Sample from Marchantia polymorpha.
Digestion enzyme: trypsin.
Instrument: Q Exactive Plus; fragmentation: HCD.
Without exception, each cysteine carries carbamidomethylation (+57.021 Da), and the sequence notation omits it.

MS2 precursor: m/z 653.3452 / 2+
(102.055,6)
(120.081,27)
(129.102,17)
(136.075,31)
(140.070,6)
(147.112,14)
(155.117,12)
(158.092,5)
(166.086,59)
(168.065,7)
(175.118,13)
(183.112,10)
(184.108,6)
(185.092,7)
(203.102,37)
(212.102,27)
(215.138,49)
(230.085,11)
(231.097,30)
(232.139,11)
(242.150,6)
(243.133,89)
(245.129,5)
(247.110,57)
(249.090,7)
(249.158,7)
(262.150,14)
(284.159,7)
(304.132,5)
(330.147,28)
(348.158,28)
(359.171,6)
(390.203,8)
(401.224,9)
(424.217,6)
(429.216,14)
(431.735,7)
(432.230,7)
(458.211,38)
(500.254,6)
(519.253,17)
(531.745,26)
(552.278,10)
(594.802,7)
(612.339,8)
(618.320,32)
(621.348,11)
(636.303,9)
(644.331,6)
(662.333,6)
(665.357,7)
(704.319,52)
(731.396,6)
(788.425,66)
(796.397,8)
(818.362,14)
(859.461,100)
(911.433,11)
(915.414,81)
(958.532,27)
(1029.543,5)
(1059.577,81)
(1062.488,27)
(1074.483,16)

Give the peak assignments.
- imm(E), 102.055
- y1-NH3, 158.092
- y1, 175.118
- b2-CH4SO, 183.112
- y2, 232.139
- internal-AGI, 242.150
- b2, 247.110
- b3-CH4SO, 284.159
- b3-H2O, 330.147
- b3, 348.158
- b4-H2O, 429.216
- b5-H2O, 500.254
- y5, 519.253
- y12-H2O²⁺, 594.802
- y6, 618.320
- precursor-CH4SO²⁺, 621.348
- y7, 731.396
- y8, 788.425
- y9, 859.461
- y10, 958.532
- y11, 1059.577

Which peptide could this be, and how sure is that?
VM(+15.99)TVAGIVSAEGR
How sure: 99%
Likely co-fragmented peptide: IEFPNPSEESR, charge 2, m/z 652.81; its peaks: b2 243.133, y2 262.150, b3 390.203, y6 704.319, y7 818.362, y8 915.414, y9 1062.488